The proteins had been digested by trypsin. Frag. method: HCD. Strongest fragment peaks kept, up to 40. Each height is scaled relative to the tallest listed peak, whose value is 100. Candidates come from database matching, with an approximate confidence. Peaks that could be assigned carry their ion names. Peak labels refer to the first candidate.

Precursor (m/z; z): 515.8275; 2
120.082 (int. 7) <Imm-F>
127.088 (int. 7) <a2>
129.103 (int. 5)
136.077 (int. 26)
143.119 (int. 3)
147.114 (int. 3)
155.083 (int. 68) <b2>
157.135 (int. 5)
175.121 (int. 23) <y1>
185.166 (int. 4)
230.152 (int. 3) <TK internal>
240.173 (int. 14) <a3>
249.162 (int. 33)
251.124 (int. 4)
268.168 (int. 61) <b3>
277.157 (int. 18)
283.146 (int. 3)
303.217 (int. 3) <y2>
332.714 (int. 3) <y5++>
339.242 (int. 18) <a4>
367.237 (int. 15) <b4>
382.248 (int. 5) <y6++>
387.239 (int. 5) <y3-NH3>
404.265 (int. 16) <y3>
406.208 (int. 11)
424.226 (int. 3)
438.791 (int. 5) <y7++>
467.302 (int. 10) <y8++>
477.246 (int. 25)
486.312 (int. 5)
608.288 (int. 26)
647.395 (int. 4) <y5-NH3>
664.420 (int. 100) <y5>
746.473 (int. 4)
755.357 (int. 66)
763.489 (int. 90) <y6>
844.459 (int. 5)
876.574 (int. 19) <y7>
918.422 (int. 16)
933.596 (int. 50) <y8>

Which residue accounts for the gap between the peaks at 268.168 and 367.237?
They sit 99.069 apart, and that matches valine (V) (residue mass 99.068).

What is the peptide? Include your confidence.
PGIVFITKR
Confidence in the match: 0.99